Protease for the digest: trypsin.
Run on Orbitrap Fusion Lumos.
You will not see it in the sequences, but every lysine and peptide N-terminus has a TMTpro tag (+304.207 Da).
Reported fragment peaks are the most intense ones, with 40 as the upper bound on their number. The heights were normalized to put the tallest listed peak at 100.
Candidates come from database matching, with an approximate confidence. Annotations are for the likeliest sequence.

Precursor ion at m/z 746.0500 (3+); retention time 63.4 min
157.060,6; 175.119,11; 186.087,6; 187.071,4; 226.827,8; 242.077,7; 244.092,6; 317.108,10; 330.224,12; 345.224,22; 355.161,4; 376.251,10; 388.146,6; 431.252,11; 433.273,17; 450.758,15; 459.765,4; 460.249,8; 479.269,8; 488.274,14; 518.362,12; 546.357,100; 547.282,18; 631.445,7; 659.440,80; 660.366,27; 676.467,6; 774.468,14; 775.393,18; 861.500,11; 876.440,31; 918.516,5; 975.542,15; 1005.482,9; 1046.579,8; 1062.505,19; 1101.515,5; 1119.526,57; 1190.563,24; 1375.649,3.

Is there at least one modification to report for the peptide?
Yes, list deamidation on N5.

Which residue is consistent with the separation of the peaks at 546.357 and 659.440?
The peaks are 113.083 apart, matching leucine or isoleucine (L/I) with residue mass 113.084.

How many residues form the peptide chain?
Its length is 21 residues.

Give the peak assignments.
y(1)	175.119
y(3)	345.224
y(4)	460.249
y(5)	547.282
y(6)	660.366
y(7)	775.393
y(8)	876.440
y(9)	1005.482
y(10)	1062.505
y(11)	1119.526
y(12)	1190.563
y(15)	1375.649
b(1)	376.251
b(2)	433.273
b(3)	546.357
b(4)	659.440
b(5)	774.468
b(6)	861.500
b(7)	918.516
b(8)	975.542
b(9)	1046.579
y(11)-H2O	1101.515
a(3)	518.362
a(4)	631.445
internal-GGA	186.087
internal-GE	187.071
internal-GGE	244.092
internal-N[+0.9840]SGG	317.108

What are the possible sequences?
{"AGLIN[+0.9840]SGGAAGGETDLSDAVR": "very strong, 99%"}